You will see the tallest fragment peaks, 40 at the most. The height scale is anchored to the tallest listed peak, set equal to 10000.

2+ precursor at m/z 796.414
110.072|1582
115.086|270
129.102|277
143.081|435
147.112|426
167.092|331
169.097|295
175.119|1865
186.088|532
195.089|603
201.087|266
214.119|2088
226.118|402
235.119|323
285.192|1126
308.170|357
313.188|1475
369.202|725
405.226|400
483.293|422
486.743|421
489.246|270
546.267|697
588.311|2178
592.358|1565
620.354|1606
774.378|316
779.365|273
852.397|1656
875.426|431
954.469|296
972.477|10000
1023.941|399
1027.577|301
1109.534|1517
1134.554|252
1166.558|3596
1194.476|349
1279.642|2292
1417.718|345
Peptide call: AAAVLGHPTADAVGADR (near certain)
Elemental formula: C67H110N22O23
Calculated mass: 1590.8114 Da
Bond coverage: 10 of 16
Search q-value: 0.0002
Neutral mass: 1590.813 Da
Order not fixed by the main ion series: A10-D11, A12-D16
Annotated peaks: 110.07: H immonium | 115.09: a2 | 143.08: b2 | 167.09: GH-28 internal | 175.12: y1 | 195.09: GH internal | 214.12: b3 | 235.12: HP internal | 285.19: a4 | 308.17: LGH internal | 313.19: b4 | 405.23: LGHP internal | 483.29: b6 | 486.74: y10^2 | 546.27: y11-18^2 | 588.31: y6 | 592.36: a7 | 620.35: b7 | 774.38: y8 | 875.43: y9 | 954.47: y10-18 | 972.48: y10 | 1109.53: y11 | 1166.56: y12 | 1279.64: y13 | 1417.72: b16

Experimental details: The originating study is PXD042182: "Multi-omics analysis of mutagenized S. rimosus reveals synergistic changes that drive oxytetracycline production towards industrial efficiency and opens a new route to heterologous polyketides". The sample material stems from Streptomyces rimosus subsp. rimosus. Recorded for this sample: material: cells. The digestion used trypsin. The mass spectrometer was Q Exactive HF. Fragment peaks have been charge-reduced to 1+ wherever their charge could be determined.